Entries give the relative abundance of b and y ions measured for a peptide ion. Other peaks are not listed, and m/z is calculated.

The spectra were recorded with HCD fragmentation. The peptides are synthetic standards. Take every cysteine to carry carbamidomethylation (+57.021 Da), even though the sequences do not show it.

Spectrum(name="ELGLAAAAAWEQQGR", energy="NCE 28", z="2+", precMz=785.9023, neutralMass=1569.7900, mz=[175.119, 232.140, 243.134, 300.155, 360.199, 413.239, 484.277, 488.258, 555.314, 617.300, 626.351, 664.839, 697.388, 768.425, 803.379, 874.417, 945.454, 954.504, 1016.491, 1083.547, 1087.528, 1158.565, 1271.649, 1328.671], intensity=[2, 10, 8, 30, 9, 12, 14, 18, 16, 31, 17, 1, 13, 10, 65, 78, 100, 3, 90, 2, 93, 82, 4, 14], annotation=["y1", "y2", "b2", "b3", "y3", "b4", "b5", "y4", "b6", "y5", "b7", "y13²⁺", "b8", "b9", "y6", "y7", "y8", "b10", "y9", "b11", "y10", "y11", "y12", "y13"])

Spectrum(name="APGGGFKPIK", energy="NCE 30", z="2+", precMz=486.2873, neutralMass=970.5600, mz=[147.113, 169.097, 226.119, 260.197, 357.250, 373.732, 402.242, 450.769, 485.345, 487.230, 615.325, 689.434, 746.456, 803.477, 825.462, 900.530], intensity=[8, 8, 2, 1, 9, 2, 5, 100, 2, 1, 2, 2, 7, 38, 3, 4], annotation=["y1", "b2", "b3", "y2", "y3", "y7²⁺", "y8²⁺", "y9²⁺", "y4", "b6", "b7", "y6", "y7", "y8", "b9", "y9"])

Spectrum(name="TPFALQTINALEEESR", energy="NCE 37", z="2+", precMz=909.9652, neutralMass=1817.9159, mz=[175.119, 199.108, 262.151, 346.176, 391.194, 417.213, 520.236, 530.297, 649.279, 762.363, 833.400, 947.443, 1060.527, 1161.575, 1289.633, 1402.717, 1473.754, 1620.823], intensity=[40, 48, 56, 99, 25, 88, 29, 17, 22, 22, 30, 64, 53, 100, 95, 75, 38, 24], annotation=["y1", "b2", "y2", "b3", "y3", "b4", "y4", "b5", "y5", "y6", "y7", "y8", "y9", "y10", "y11", "y12", "y13", "y14"])

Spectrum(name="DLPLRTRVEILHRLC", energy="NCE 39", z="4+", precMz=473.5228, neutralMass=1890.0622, mz=[179.048, 229.118, 284.840, 292.133, 293.150, 349.692, 426.756, 448.234, 476.290, 522.640, 533.986, 540.812, 554.991, 585.293, 592.686, 597.354, 598.340, 648.864, 653.896, 698.377, 722.425, 811.461, 940.503, 1039.572], intensity=[34, 71, 1, 8, 14, 4, 31, 28, 3, 5, 4, 57, 100, 58, 5, 10, 1, 4, 4, 13, 4, 4, 2, 1], annotation=["y1", "b2", "b7³⁺", "y2", "y4²⁺", "y5²⁺", "b7²⁺", "y3", "b8²⁺", "y12³⁺", "b13³⁺", "b9²⁺", "y13³⁺", "y4", "y14³⁺", "b10²⁺", "y9²⁺", "y10²⁺", "b11²⁺", "y5", "b12²⁺", "y6", "y7", "y8"])

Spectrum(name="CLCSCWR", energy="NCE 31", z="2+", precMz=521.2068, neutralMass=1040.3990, mz=[175.119, 274.122, 361.198, 384.649, 434.153, 521.229, 608.261, 768.292, 881.376], intensity=[6, 14, 5, 4, 6, 14, 32, 100, 11], annotation=["y1", "b2", "y2", "y5²⁺", "b3", "y3", "y4", "y5", "y6"])

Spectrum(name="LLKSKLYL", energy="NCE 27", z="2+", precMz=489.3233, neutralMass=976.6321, mz=[132.102, 227.175, 295.165, 355.270, 376.239, 408.249, 423.776, 432.781, 442.302, 536.344, 570.397, 623.376, 683.481, 751.471, 846.545, 864.555], intensity=[16, 36, 23, 3, 58, 2, 35, 59, 4, 5, 8, 37, 14, 100, 9, 17], annotation=["y1", "b2", "y2", "b3", "y6²⁺", "y3", "b7²⁺", "y7²⁺", "b4", "y4", "b5", "y5", "b6", "y6", "b7", "y7"])

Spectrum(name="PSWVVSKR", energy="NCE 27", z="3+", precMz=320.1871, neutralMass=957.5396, mz=[175.119, 185.092, 195.627, 245.161, 294.695, 303.214, 371.171, 387.735, 390.246, 431.251, 470.240, 489.314, 588.383, 774.462], intensity=[31, 8, 5, 3, 5, 10, 33, 7, 100, 16, 16, 70, 73, 1], annotation=["y1", "b2", "y3²⁺", "y4²⁺", "y5²⁺", "y2", "b3", "y6²⁺", "y3", "y7²⁺", "b4", "y4", "y5", "y6"])

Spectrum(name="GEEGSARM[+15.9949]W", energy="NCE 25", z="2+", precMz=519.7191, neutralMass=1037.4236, mz=[187.071, 205.097, 316.114, 333.655, 352.133, 362.166, 373.135, 417.674, 426.687, 460.167, 491.208, 508.234, 531.205, 579.271, 666.303, 687.306, 723.324, 834.341, 852.367], intensity=[100, 13, 17, 3, 7, 2, 4, 30, 27, 4, 3, 16, 1, 19, 18, 5, 60, 15, 42], annotation=["b2", "y1", "b3", "y5²⁺", "y2", "y6²⁺", "b4", "b8²⁺", "y7²⁺", "b5", "y8²⁺", "y3", "b6", "y4", "y5", "b7", "y6", "b8", "y7"])

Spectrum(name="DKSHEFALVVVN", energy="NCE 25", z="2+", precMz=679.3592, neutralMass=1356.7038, mz=[133.061, 232.129, 331.198, 430.266, 464.730, 468.220, 514.264, 563.798, 597.263, 613.332, 744.331, 815.368, 928.452, 1027.521, 1126.589, 1225.658], intensity=[17, 38, 9, 3, 7, 1, 59, 100, 2, 35, 2, 3, 9, 27, 35, 4], annotation=["y1", "y2", "y3", "y4", "b8²⁺", "b4", "b9²⁺", "b10²⁺", "b5", "b11²⁺", "b6", "b7", "b8", "b9", "b10", "b11"])

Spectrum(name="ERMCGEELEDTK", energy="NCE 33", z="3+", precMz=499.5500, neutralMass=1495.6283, mz=[147.113, 248.160, 286.151, 303.161, 317.625, 363.187, 382.147, 417.191, 446.668, 492.230, 503.210, 577.222, 605.314, 606.250, 634.244, 734.357, 763.286, 863.399, 892.329, 920.421, 1005.413], intensity=[22, 100, 19, 6, 4, 45, 4, 17, 3, 71, 2, 26, 76, 9, 58, 56, 54, 6, 39, 7, 3], annotation=["y1", "y2", "b2", "y5²⁺", "b5²⁺", "y3", "b6²⁺", "b3", "b7²⁺", "y4", "b8²⁺", "b4", "y5", "y10²⁺", "b5", "y6", "b6", "y7", "b7", "y8", "b8"])

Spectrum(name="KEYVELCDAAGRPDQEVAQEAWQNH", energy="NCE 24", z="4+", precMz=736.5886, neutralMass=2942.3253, mz=[156.077, 270.120, 292.632, 328.151, 398.178, 456.702, 492.220, 519.234, 520.277, 554.753, 584.258, 590.271, 621.284, 649.319, 654.307, 655.295, 677.986, 696.832, 762.403, 763.687, 784.337, 802.872, 866.902, 882.906, 912.396, 918.425, 922.434, 931.423, 953.943, 980.957, 983.433, 1011.457, 1016.476, 1037.461, 1080.505, 1145.026, 1180.545], intensity=[15, 9, 4, 4, 13, 9, 7, 4, 4, 7, 30, 4, 11, 7, 9, 37, 7, 13, 9, 15, 28, 4, 13, 4, 13, 9, 4, 100, 4, 54, 20, 7, 35, 4, 13, 7, 9], annotation=["y1", "y2", "y4²⁺", "y5²⁺", "y3", "y7²⁺", "y8²⁺", "b8²⁺", "b4", "b9²⁺", "y4", "b10²⁺", "b16³⁺", "b5", "b17³⁺", "y5", "b18³⁺", "b12²⁺", "b6", "b20³⁺", "y6", "b14²⁺", "b15²⁺", "y15²⁺", "y7", "y16²⁺", "b7", "b16²⁺", "y17²⁺", "b17²⁺", "y8", "y18²⁺", "b18²⁺", "b8", "b19²⁺", "b20²⁺", "b21²⁺"])

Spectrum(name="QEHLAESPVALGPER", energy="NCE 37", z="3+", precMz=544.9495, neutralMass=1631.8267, mz=[175.119, 201.111, 258.108, 286.164, 290.148, 304.162, 354.669, 395.167, 398.185, 401.214, 419.743, 446.712, 458.236, 496.246, 508.251, 571.320, 579.289, 642.357, 708.331, 741.425, 795.363, 838.478, 991.484, 1062.521], intensity=[21, 5, 2, 1, 1, 2, 1, 13, 7, 22, 2, 17, 100, 1, 10, 50, 9, 83, 9, 15, 33, 6, 4, 4], annotation=["y1", "y3²⁺", "b2", "y5²⁺", "b5²⁺", "y2", "b6²⁺", "b3", "b7²⁺", "y3", "y8²⁺", "b8²⁺", "y4", "b9²⁺", "b4", "y5", "b5", "y6", "b6", "y7", "b7", "y8", "b9", "b10"])

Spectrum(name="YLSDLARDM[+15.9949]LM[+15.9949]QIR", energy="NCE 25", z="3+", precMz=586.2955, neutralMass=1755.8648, mz=[277.155, 364.187, 547.776, 583.294, 639.836, 697.350, 740.866, 797.408], intensity=[15, 1, 2, 5, 6, 8, 100, 11], annotation=["b2", "b3", "y8²⁺", "y9²⁺", "y10²⁺", "y11²⁺", "y12²⁺", "y13²⁺"])